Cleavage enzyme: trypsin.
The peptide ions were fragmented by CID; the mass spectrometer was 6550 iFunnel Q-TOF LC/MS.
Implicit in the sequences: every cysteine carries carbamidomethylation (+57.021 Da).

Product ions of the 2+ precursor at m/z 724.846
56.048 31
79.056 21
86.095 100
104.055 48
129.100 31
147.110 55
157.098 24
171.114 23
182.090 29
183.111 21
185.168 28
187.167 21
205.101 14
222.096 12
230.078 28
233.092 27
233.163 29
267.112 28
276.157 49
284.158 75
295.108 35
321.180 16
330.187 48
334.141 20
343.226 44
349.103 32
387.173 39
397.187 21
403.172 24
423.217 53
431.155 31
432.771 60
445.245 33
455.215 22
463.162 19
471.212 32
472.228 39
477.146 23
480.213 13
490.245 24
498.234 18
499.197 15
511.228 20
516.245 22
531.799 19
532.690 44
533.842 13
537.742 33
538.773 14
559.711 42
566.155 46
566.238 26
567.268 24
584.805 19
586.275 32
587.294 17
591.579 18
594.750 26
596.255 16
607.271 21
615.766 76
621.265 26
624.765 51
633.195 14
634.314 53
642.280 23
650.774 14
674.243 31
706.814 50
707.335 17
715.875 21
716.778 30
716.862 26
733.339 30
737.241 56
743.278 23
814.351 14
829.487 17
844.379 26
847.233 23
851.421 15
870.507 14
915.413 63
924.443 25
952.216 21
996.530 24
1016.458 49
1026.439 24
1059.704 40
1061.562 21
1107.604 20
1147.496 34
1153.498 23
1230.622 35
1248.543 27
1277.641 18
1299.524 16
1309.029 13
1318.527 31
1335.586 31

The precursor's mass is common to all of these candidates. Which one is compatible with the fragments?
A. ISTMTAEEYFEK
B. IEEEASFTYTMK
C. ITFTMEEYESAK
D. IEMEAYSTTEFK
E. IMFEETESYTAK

A, i.e. ISTMTAEEYFEK.

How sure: 90%
Annotation: 86.10 immonium L/I, 104.06 immonium M, 183.11 b2-H2O, 276.16 y2, 284.16 b3-H2O, 334.14 int TMT, 423.22 y3, 516.25 b5-H2O, 586.28 y4, 587.29 b6-H2O, 615.77 y10-H2O++, 624.77 y10++, 844.38 y6, 915.41 y7, 1016.46 y8, 1026.44 b9, 1147.50 y9, 1248.54 y10, 1318.53 y11-NH3, 1335.59 y11